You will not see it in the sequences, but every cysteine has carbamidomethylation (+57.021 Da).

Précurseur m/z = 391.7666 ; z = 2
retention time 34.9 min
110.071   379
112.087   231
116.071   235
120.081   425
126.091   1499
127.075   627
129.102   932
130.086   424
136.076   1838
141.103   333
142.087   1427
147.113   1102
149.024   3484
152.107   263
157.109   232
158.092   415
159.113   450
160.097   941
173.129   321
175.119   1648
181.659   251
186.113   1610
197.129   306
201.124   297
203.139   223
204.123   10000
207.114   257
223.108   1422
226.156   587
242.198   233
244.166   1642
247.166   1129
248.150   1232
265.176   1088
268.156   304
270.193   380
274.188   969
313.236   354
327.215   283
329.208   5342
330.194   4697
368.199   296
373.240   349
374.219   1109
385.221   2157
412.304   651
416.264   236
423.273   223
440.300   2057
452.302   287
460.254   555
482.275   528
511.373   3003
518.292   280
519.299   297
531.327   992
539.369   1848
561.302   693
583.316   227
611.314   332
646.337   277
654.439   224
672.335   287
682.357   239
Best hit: RVALVPK
Chance of being right: 90%
Elemental formula: C36H67N11O8
Calculated monoisotopic mass: 781.5174 Da
Error: +1.6 ppm
Share of listed intensity explained: 19%
Bond coverage: 4 of 6
From protein: NAD(P) transhydrogenase subunit alpha part 1 (pntAa, P96832)
Residues: 23-29
Stretches of unproven order: R1-A3
Fragment ions:
110.071   379 (?)
112.087   231 (imm. R-NH3)
116.071   235 (?)
120.081   425 (?)
126.091   1499 (?)
127.075   627 (?)
129.102   932 (y1-H2O)
130.086   424 (y1-NH3)
136.076   1838 (?)
141.103   333 (?)
142.087   1427 (?)
147.113   1102 (y1)
149.024   3484 (?)
152.107   263 (?)
157.109   232 (?)
158.092   415 (?)
159.113   450 (?)
160.097   941 (?)
173.129   321 (?)
175.119   1648 (?)
181.659   251 (?)
186.113   1610 (?)
197.129   306 (?)
201.124   297 (?)
203.139   223 (?)
204.123   10000 (?)
207.114   257 (?)
223.108   1422 (?)
226.156   587 (y2-H2O)
242.198   233 (?)
244.166   1642 (y2)
247.166   1129 (?)
248.150   1232 (?)
265.176   1088 (?)
268.156   304 (?)
270.193   380 (?)
274.188   969 (?)
313.236   354 (?)
327.215   283 (b3)
329.208   5342 (?)
330.194   4697 (?)
368.199   296 (?)
373.240   349 (?)
374.219   1109 (?)
385.221   2157 (?)
412.304   651 (a4)
416.264   236 (?)
423.273   223 (b4-NH3)
440.300   2057 (b4)
452.302   287 (?)
460.254   555 (?)
482.275   528 (?)
511.373   3003 (a5)
518.292   280 (?)
519.299   297 (?)
531.327   992 (?)
539.369   1848 (b5)
561.302   693 (?)
583.316   227 (?)
611.314   332 (?)
646.337   277 (?)
654.439   224 (?)
672.335   287 (?)
682.357   239 (?)
Apparently also in the isolation window: RIDPETGEVR (3+), giving y1 175.119, b2 270.193, y2 274.188, b3 385.221, y4 460.254, b4 482.275, y5 561.302, b5 611.314

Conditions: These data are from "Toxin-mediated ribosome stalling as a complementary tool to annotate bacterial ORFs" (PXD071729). Derived from Mycobacterium tuberculosis H37Rv. The protease here was trypsin. For these measurements the instrument was Orbitrap Eclipse.